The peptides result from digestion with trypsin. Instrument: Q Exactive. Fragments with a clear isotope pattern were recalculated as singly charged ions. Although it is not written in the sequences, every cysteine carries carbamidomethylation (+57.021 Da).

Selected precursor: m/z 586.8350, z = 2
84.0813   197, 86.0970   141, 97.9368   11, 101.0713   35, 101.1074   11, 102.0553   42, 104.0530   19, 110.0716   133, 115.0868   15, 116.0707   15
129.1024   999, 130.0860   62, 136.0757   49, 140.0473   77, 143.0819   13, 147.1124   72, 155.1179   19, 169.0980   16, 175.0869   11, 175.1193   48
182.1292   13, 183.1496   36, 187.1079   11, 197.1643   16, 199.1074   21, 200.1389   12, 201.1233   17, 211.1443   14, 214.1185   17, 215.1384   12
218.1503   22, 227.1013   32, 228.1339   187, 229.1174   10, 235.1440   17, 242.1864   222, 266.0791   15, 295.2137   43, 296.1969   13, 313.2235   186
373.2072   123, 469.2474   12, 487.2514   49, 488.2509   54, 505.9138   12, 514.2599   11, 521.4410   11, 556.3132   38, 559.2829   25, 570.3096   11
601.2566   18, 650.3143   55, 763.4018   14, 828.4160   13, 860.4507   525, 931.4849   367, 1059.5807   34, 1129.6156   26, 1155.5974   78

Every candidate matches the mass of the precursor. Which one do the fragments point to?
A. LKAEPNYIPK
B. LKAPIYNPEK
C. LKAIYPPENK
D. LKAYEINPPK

B, i.e. LKAPIYNPEK. Count the b and y ions that match: 6 for A, 10 for B, 7 for C and 6 for D.

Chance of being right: 99%
Peak identities: 129.1024 (y1-H2O), 860.4507 (y7), 931.4849 (y8), 242.1864 (b2), 84.0813 (immonium K-NH3), 313.2235 (b3), 86.0970 (immonium L/I), 373.2072 (y3), 147.1124 (y1), 130.0860 (y1-NH3), 650.3143 (y5), 488.2509 (int(PIYN)), 136.0757 (immonium Y), 487.2514 (y4), 295.2137 (b3-H2O), 102.0553 (immonium E), 183.1496 (int(PI-CO)), 1059.5807 (y9), 227.1013 (int(PE)), 199.1074 (int(PE-CO)), 169.0980 (int(AP)), 211.1443 (int(PI)), 763.4018 (y6), 296.1969 (b3-NH3), 200.1389 (int(KA)), 101.1074 (immonium K)